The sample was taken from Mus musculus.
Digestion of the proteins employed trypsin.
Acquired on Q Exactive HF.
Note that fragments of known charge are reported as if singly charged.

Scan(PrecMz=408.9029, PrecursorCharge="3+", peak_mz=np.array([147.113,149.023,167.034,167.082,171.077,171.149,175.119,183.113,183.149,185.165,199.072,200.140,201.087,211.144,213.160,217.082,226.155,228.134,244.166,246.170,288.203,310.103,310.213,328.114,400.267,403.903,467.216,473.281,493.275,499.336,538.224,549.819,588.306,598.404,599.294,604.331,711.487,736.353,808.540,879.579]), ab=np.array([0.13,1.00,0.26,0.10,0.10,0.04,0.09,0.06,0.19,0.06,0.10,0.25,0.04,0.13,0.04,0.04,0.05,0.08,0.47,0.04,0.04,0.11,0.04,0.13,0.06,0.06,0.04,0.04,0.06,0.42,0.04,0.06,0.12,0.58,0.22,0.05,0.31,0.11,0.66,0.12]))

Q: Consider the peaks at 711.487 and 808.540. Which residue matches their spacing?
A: Peak-to-peak difference 97.053; matches proline (P), residue mass 97.053.

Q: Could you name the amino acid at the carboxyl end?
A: K, lysine.

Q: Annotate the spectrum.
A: 147.11: y1 +K | 244.17: y2 +P | 400.27: y3 +R | 499.34: y4 +V | 598.40: y5 +V | 711.49: y6 +L | 808.54: y7 +P | 879.58: y8 +A | 217.08: b2 +ES | 226.16: y2-H2O | 199.07: b2-H2O | 328.11: b3-H2O | 183.15: int(PL-CO) | 185.17: int(LV-CO) | 201.09: int(EA) | 211.14: int(PL) | 213.16: int(LV) | 310.21: int(PLV)

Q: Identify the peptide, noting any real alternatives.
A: ESEAPLVVRPK
P(correct): 0.99
Not ruled out: none close

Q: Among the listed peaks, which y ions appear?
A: y1, y2, y3, y4, y5, y6, y7 and y8.

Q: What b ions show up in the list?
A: b2.

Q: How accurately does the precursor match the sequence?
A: -0.4 ppm, based on a calculated m/z of 408.9031.